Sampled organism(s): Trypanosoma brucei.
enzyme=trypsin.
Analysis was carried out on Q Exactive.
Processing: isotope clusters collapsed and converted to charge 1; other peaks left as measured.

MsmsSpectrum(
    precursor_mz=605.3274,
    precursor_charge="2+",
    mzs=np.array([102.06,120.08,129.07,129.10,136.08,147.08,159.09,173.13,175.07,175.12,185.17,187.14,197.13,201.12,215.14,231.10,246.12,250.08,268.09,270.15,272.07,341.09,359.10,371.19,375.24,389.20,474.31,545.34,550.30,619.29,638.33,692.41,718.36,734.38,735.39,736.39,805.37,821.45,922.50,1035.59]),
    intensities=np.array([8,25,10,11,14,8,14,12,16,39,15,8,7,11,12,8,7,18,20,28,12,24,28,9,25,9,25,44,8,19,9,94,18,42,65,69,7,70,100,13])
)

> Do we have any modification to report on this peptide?
No modification to report.

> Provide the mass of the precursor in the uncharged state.
1208.640 Da, obtained as 2 × (m/z − 1.00728).

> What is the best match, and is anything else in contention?
SSLTEFAVSLR
Assignment confidence: near certain

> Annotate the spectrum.
102.06 [imm E], 120.08 [imm F], 147.08 [a2], 173.13 [internal-SL-CO], 175.07 [b2], 175.12 [y1], 187.14 [internal-LT-CO], 197.13 [internal-LT-H2O], 201.12 [internal-SL], 215.14 [internal-LT], 231.10 [internal-TE], 270.15 [b3-H2O], 371.19 [b4-H2O], 375.24 [y3], 389.20 [b4], 474.31 [y4], 545.34 [y5], 692.41 [y6], 821.45 [y7], 922.50 [y8], 1035.59 [y9]

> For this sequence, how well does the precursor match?
m/z (calc) = 605.3273; error = +0.1 ppm.

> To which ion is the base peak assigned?
The signal at m/z 922.50 corresponds to y8, namely the last 8 residues (TEFAVSLR), charge 1+.

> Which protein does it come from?
Receptor-type adenylate cyclase ESAG 4 (ESAG4, Q26721), residues 630 to 640 (other genes whose proteins hold it: 7).